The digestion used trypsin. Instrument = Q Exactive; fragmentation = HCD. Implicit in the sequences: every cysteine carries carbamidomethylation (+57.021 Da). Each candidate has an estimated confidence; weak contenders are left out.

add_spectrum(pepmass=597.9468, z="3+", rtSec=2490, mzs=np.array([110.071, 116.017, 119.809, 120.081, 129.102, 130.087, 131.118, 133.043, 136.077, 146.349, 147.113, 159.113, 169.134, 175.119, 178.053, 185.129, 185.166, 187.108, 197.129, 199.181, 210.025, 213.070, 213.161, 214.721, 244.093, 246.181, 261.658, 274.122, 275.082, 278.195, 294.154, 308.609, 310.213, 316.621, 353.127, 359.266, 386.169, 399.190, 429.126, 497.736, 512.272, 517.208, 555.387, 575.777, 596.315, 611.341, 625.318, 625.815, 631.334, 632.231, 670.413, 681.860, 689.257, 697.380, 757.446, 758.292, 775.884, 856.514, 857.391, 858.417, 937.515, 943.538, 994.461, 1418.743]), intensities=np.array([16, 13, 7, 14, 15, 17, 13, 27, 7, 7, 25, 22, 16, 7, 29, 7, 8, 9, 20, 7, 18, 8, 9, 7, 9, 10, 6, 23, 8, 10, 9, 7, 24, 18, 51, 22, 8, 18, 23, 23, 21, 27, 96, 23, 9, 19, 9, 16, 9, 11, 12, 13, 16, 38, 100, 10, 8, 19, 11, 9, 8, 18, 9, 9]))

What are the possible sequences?
LCNEDGCSVSDPVLVK
Reliability: very high
Alternative assignments: n/a

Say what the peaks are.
[(129.102, "y1-H2O"), (130.087, "y1-NH3"), (133.043, "imm(C(cam))"), (147.113, "y1"), (246.181, "y2"), (274.122, "b2"), (278.195, "y5 2+"), (310.213, "int(PVL)"), (359.266, "y3"), (399.190, "int(VSDP)"), (517.208, "b4"), (555.387, "y5"), (632.231, "b5"), (670.413, "y6"), (689.257, "b6"), (757.446, "y7"), (856.514, "y8"), (943.538, "y9")]

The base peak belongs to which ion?
The peak at m/z 757.446 is the ion y7, which here means the last 7 residues (SDPVLVK), charge 1+.